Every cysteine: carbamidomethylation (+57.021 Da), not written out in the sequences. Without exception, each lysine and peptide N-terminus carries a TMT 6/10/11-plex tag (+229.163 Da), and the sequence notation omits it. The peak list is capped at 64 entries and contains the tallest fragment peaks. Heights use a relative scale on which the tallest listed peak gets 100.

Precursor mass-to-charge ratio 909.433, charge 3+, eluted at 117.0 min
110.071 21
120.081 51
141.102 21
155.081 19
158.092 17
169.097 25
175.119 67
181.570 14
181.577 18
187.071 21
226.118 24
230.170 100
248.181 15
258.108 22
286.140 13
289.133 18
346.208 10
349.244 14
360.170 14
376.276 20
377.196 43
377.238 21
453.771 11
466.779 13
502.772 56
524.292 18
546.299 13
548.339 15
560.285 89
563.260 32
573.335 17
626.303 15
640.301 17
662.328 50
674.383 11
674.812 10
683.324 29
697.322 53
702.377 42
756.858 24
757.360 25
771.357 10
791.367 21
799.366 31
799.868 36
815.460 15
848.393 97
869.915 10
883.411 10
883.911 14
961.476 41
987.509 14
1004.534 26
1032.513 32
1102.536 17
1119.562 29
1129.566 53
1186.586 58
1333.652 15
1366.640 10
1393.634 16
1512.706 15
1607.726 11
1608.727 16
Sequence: FGRELGDDCNFGPALGEVGEAMR, confident, 99%
Chemical formula: C113[13C]4H181N32[15N]O38S2 | Calculated monoisotopic mass: 2725.2791 Da | Explained intensity: 81% | Cleavages seen: 15 of 22 | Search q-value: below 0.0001 | Source protein: Endophilin-A1 (Sh3gl2, Q62420) | Protein positions: 100-122 | Observed mass: 2725.277 Da | Order not fixed by the main ion series: G2-D7, G19-E20, A21-M22
Fragment ions:
y1 +R: 175.119
y3 +AM: 377.196
y5 +GE: 563.260
y6 +V: 662.328
y7 +E: 791.367
y8 +G: 848.393
y9 +L: 961.476
y10 +A: 1032.513
y11 +P: 1129.566
y12 +G: 1186.586
y13 +F: 1333.652
y15 +CN: 1607.726
b1 +F: 377.238
b7: 1004.534
b7^2: 502.772
b8 +D: 1119.562
b8^2: 560.285
b9^2 +C: 640.301
b10 +N: 1393.634
b10^2: 697.322
b12^2 +FG: 799.366
b14^2 +PA: 883.411
y1-17: 158.092
y2-17: 289.133
y3-17: 360.170
b3-17: 573.335
b4-17: 702.377
b5-17: 815.460
b7-17: 987.509
b8-17: 1102.536
a1: 349.244
int. PA-28: 141.102
int. GP: 155.081
int. PA: 169.097
int. GE: 187.071
int. GPA: 226.118
int. GEA: 258.108
int. LGD: 286.140
immonium F: 120.081
whole tag: 230.170
b12^2 iso1: 799.868
b14^2 iso1: 883.911
y15 iso1: 1608.727

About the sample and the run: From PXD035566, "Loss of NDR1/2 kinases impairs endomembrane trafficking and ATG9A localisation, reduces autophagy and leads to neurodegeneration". The sample comes from Mus musculus. Experimental condition: strain: C57BL/6J background; material: hippocampus; time: postnatal day 20; extract: total proteome (phospho-enrichment flow-through), high-pH reversed-phase fraction; tmt mix: 5 control and 5 Ndr1/2 double knockout hippocampi; fraction: high-pH fraction 4. The digest was prepared with trypsin. MS/MS on Orbitrap Eclipse, fragmentation by HCD.